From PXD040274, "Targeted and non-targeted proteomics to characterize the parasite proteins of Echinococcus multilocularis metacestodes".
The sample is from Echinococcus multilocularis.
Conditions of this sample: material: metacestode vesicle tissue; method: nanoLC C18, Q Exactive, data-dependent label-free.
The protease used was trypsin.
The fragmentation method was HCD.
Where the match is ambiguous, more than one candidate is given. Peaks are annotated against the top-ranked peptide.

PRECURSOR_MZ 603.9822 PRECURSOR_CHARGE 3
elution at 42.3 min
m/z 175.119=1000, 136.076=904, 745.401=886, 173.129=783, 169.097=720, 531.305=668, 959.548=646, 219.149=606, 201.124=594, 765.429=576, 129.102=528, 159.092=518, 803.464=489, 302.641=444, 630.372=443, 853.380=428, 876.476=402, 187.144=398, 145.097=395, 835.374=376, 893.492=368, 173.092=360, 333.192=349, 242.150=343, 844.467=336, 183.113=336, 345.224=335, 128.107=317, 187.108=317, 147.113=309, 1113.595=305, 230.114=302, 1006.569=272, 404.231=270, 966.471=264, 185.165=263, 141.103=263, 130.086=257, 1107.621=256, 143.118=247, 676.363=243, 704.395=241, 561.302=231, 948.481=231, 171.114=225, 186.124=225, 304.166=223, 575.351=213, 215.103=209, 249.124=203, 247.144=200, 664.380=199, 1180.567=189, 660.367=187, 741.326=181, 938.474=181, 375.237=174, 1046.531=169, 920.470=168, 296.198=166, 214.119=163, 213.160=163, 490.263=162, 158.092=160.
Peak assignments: 175.12 [y1 +R], 345.22 [y3 +VA], 531.31 [y4 +W], 630.37 [y5 +V], 745.40 [y6 +D], 844.47 [y7 +V], 853.38 [b7], 966.47 [b8 +I], 1180.57 [b10 +VD], 158.09 [y1-NH3], 835.37 [b7-H2O], 249.12 [a2], 938.47 [a8], 159.09 [Imm-W]
Putative IDs:
- EFDRFGTIVDVWVAR (prob. 99%)
Modifications: none | Share of listed intensity explained: 27% | Bond coverage: 7 of 14 | Protein's organism: Echinococcus multilocularis | Neutral mass: 1808.925 Da